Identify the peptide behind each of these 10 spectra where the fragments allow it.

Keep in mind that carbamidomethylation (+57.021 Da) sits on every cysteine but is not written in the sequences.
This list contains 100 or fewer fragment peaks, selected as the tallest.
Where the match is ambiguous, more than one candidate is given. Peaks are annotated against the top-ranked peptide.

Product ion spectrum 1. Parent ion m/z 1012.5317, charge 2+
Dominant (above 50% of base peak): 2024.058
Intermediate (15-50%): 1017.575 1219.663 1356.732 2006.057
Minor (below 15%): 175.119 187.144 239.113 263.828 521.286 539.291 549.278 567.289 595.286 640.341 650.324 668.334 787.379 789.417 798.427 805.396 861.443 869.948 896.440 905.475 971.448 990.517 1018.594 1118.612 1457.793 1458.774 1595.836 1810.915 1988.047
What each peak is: {"175.12": "y1+", "595.29": "y5+", "1017.58": "y9+", "1118.61": "y10+", "1219.66": "y11+", "1356.73": "y12+", "1457.79": "y13+", "869.95": "y16++", "905.48": "y17++", "567.29": "b6+", "668.33": "b7+", "805.40": "b8+", "789.42": "y14-NH3++", "861.44": "y16-NH3++", "549.28": "b6-H2O+", "650.32": "b7-H2O+", "787.38": "b8-H2O+", "187.14": "a2+", "539.29": "a6+", "640.34": "a7+", "2024.06": "parent+"}
Interpretation: TIAGSHTHTTPVLLSFGER - near certain
Mods: none | Formula: C89H142N26O28 | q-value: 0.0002

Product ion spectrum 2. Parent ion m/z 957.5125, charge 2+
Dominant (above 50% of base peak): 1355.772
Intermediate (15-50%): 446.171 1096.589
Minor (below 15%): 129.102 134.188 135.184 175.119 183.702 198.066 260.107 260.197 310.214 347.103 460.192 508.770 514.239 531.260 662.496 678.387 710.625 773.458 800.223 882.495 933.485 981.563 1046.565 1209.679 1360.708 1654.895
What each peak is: {"260.20": "y2+", "773.46": "y7+", "933.49": "y8+", "1046.57": "y9+", "1355.77": "y12+", "678.39": "y12++", "260.11": "b2+", "446.17": "b4+", "129.10": "y1-H2O+", "310.21": "PIV internal", "347.10": "CEG internal"}
Interpretation: VCEGIPIVLCGNKVDIK - very likely
Mods: only the fixed ones | Formula: C83H144N22O25S2 | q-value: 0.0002 | From protein: GTP-binding nuclear protein (RAN, A0A0S2MU10) | Location: 108-124 | Taxon: Spodoptera frugiperda

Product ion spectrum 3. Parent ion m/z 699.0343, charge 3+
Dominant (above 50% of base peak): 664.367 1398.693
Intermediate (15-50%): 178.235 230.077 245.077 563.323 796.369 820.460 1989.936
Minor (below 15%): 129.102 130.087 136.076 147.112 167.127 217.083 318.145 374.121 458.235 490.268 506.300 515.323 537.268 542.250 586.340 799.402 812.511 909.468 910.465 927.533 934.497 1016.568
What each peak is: {"147.11": "y1+", "506.30": "y4+", "563.32": "y5+", "664.37": "y6+", "820.46": "y8+", "934.50": "y9+", "586.34": "b5+", "812.51": "b7+", "927.53": "b8+", "129.10": "y1-H2O+", "130.09": "y1-NH3+", "318.15": "GPY internal", "136.08": "immonium Y"}
Interpretation: KPFNVLIDSM(+15.99)NGVTGPYVK - near certain
Mods: oxidation on M10 | Formula: C95H151N23O28S | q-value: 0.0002

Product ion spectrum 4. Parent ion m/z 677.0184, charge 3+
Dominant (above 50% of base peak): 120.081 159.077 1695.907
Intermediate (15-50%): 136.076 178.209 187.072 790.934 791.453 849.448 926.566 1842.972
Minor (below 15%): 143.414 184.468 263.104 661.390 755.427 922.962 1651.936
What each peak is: {"926.57": "y8+", "755.43": "y13++", "790.93": "y14++", "1695.91": "y15+", "1842.97": "y16+", "187.07": "b2+", "159.08": "a2+", "263.10": "FD internal", "120.08": "immonium F"}
Interpretation: DAFDALFDHAPDKLQVVK - very likely
Mods: none | Formula: C93H141N23O28 | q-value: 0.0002

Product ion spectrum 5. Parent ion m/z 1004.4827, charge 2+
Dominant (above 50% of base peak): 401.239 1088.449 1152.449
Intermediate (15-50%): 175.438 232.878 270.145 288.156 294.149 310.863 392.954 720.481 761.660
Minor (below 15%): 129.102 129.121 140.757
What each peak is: {"294.15": "y2+", "1152.45": "y9+", "288.16": "b3+", "401.24": "b4+", "129.10": "y1-H2O+", "1088.45": "y9-CH4SO+", "270.15": "b3-H2O+"}
Interpretation: SSIILDVKPWDDETDM(+15.99)K - toss-up; SSILLDVKPWDDETDM(+15.99)K - toss-up
I/L variants: identical fragment masses.

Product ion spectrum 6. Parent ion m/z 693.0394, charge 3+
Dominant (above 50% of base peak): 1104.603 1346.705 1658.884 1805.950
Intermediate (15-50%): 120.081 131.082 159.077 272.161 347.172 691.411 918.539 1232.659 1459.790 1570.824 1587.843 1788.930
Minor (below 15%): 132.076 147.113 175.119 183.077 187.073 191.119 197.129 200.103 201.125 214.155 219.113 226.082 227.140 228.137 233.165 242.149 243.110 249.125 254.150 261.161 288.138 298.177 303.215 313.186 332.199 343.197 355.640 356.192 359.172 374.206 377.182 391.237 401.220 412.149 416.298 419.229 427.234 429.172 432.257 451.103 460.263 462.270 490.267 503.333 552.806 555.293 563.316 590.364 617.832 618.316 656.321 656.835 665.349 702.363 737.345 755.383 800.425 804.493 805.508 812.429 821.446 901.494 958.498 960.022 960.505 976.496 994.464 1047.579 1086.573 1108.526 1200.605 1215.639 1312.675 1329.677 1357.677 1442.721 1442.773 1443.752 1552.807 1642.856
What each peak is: {"147.11": "y1+", "303.22": "y2+", "416.30": "y3+", "503.33": "y4+", "590.36": "y5+", "691.41": "y6+", "804.49": "y7+", "918.54": "y8+", "1047.58": "y9+", "1104.60": "y10+", "552.81": "y10++", "1232.66": "y11+", "1346.71": "y12+", "1459.79": "y13+", "1587.84": "y14+", "1658.88": "y15+", "1805.95": "y16+", "960.02": "y17++", "159.08": "b2+", "272.16": "b3+", "419.23": "b4+", "490.27": "b5+", "1215.64": "y11-NH3+", "1329.68": "y12-NH3+", "665.35": "y12-NH3++", "1442.77": "y13-NH3+", "1570.82": "y14-NH3+", "1788.93": "y16-NH3+", "254.15": "b3-H2O+", "401.22": "b4-H2O+", "131.08": "a2+", "391.24": "a4+", "462.27": "a5+", "187.07": "GE internal", "191.12": "FA-CO internal", "200.10": "AQ internal", "201.13": "SL internal", "214.16": "QI-CO internal", "219.11": "FA internal", "228.14": "IN internal", "233.17": "LF-CO internal", "242.15": "QI internal", "243.11": "NQ internal", "261.16": "LF internal", "313.19": "AQI internal", "332.20": "ALF internal", "347.17": "FAQ internal", "356.19": "QIN internal", "429.17": "NQGE internal", "120.08": "immonium F"}
Interpretation: SALFAQINQGENITSSLRK - near certain
Mods: none | Formula: C89H149N27O30 | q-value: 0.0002 | From protein: Adenylyl cyclase-associated protein (LOC113502194, A0A7E5WFG4) | Location: 321-339 | Taxon: Trichoplusia ni

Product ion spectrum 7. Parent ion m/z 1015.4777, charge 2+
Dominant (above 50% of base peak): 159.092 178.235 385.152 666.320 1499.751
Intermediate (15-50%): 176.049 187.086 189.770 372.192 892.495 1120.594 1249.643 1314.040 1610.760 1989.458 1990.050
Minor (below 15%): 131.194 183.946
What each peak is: {"666.32": "y5+", "892.50": "y7+", "1120.59": "y9+", "1249.64": "y10+", "1499.75": "y12+", "372.19": "y3-NH3+", "1610.76": "y13-NH3+", "385.15": "b3-H2O+", "159.09": "immonium W"}
Interpretation: ESWQSYELDLINYQNK - very likely
Mods: none | Formula: C91H132N22O31 | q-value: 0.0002

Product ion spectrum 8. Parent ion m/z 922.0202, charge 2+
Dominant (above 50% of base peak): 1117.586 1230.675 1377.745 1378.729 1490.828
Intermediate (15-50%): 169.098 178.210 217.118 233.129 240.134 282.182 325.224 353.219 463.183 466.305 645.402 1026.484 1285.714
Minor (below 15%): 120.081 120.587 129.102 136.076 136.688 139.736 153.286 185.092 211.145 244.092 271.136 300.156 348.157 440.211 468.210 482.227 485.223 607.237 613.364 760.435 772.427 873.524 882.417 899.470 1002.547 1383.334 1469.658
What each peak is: {"645.40": "y6+", "760.44": "y7+", "873.52": "y8+", "1002.55": "y9+", "1117.59": "y10+", "1230.68": "y11+", "1377.75": "y12+", "1490.83": "y13+", "169.10": "b2+", "240.13": "b3+", "353.22": "b4+", "466.31": "b5+", "613.36": "b6+", "325.22": "a4+", "282.18": "PAI internal", "300.16": "LDA internal", "120.08": "immonium F"}
Interpretation: APAIIFIDELDAIGTKR - near certain
Mods: none | Formula: C84H139N21O25 | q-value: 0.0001

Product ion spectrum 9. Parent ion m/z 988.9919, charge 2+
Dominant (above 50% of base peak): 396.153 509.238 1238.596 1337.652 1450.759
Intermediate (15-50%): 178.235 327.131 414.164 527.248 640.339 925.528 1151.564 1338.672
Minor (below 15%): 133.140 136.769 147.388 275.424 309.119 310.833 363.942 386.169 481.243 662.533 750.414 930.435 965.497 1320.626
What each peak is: {"750.41": "y7+", "965.50": "y10+", "1151.56": "y12+", "1238.60": "y13+", "1337.65": "y14+", "1450.76": "y15+", "327.13": "b3+", "414.16": "b4+", "527.25": "b5+", "640.34": "b6+", "1320.63": "y14-NH3+", "309.12": "b3-H2O+", "396.15": "b4-H2O+", "509.24": "b5-H2O+", "386.17": "a4+"}
Interpretation: (-17.03)-QSQSIIVSGESGAGKTESTK - very likely
Mods: cyclisation to pyroglutamate on the N-terminus | Formula: C81H137N23O34 | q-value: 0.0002 | From protein: Myosin heavy chain 95F isoform X1 (LOC113500466, A0A7E5W9C5) | Location: 143-162 | Taxon: Trichoplusia ni

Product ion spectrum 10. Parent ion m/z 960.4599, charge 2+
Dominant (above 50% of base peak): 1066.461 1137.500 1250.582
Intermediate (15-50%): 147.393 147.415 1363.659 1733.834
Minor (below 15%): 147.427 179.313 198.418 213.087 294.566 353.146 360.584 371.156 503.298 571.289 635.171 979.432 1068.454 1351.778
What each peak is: {"503.30": "y4+", "979.43": "y8+", "1066.46": "y9+", "1137.50": "y10+", "1250.58": "y11+", "1363.66": "y12+", "1733.83": "y16+", "213.09": "PD internal", "371.16": "PDGT internal"}
Interpretation: VSPDGTLLASCSNDQTVR - very likely
Mods: only the fixed ones | Formula: C77H130N24O31S | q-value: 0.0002

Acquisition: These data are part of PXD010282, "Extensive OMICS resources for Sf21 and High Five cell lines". Species in the dataset: Spodoptera frugiperda and Trichoplusia ni. Protease: trypsin. Peaks come from MaxQuant's processed lists, in which most multiply charged fragments are given as 1+.